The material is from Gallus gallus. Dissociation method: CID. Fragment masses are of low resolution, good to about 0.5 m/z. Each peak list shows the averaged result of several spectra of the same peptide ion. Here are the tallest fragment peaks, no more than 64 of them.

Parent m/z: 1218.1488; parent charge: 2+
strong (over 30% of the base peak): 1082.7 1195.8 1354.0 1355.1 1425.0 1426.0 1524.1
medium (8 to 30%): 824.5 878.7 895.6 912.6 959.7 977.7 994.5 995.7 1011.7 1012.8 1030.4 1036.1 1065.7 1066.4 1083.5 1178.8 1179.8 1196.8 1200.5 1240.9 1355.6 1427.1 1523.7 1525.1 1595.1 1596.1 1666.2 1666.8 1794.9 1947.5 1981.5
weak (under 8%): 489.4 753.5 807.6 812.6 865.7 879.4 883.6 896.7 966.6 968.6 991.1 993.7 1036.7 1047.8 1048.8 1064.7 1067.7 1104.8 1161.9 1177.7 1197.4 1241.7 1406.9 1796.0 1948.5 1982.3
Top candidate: NLNIWEAAVALPLAFHSVMPNK - very high, 99%
Modifications: none
Formula: C113H175N29O29S
Monoisotopic mass: 2434.2831 Da
Intensity explained: 76%
Stretches of unproven order: N1-L2, P12-A14, H16-V18, M19-K22
Identified fragments:
489.4: y4
812.6: y7
959.7: y8
1240.9: y11
1354.0: y12
1425.0: y13
1524.1: y14
1595.1: y15
1666.2: y16
1794.9: y17
1981.5: y18
991.1: y18^2
1047.8: y19^2
1104.8: y20^2
912.6: b8
1011.7: b9
1082.7: b10
1195.8: b11
1947.5: b18
1406.9: y13-18
753.5: b6-17
824.5: b7-17
895.6: b8-17
993.7: b9-18
1064.7: b10-18
1065.7: b10-17
1177.7: b11-18
1178.8: b11-17
896.7: b8-17 13C
1012.8: b9 13C
1083.5: b10 13C
1179.8: b11-17 13C
1196.8: b11 13C
1355.1: y12 13C
1426.0: y13 13C
1525.1: y14 13C
1596.1: y15 13C
1796.0: y17 13C
1948.5: b18 13C
1982.3: y18 13C